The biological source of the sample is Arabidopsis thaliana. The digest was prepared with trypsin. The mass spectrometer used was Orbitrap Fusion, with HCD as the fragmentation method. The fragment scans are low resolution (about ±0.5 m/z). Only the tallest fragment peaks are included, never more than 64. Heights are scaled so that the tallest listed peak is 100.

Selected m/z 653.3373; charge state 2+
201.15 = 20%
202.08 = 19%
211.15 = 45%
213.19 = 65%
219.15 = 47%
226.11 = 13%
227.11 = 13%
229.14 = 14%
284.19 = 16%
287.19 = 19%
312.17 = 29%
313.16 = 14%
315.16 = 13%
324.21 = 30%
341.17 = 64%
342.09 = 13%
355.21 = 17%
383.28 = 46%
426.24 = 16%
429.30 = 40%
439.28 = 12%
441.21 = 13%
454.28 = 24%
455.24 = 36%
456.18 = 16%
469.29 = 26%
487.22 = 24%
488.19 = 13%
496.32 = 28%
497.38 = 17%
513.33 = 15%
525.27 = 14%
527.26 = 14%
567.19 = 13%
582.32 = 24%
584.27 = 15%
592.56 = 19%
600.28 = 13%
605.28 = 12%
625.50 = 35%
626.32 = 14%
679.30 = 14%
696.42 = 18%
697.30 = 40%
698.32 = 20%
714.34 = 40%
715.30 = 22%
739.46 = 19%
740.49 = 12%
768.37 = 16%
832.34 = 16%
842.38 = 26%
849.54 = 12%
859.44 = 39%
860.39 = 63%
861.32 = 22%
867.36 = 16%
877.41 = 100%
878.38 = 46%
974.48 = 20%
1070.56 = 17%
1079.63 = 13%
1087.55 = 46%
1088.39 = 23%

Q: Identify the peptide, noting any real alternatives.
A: SGGLGDLNYPLIS
Confidence: 99%

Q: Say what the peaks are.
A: 219.15 y(2) | 429.30 y(4) | 202.08 b(3) | 315.16 b(4) | 487.22 b(6) | 600.28 b(7) | 714.34 b(8) | 877.41 b(9) | 974.48 b(10) | 1087.55 b(11) | 201.15 y(2)-H2O | 469.29 b(6)-H2O | 582.32 b(7)-H2O | 696.42 b(8)-H2O | 697.30 b(8)-NH3 | 859.44 b(9)-H2O | 860.39 b(9)-NH3 | 1070.56 b(11)-NH3 | 287.19 a(4) | 698.32 b(8)-NH3 iso1 | 715.30 b(8) iso1 | 861.32 b(9)-NH3 iso1 | 878.38 b(9) iso1 | 1088.39 b(11) iso1

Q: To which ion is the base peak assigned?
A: It is b(9) at m/z 877.41: the first 9 residues (SGGLGDLNY), charge 1+.

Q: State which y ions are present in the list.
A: y2 and y4.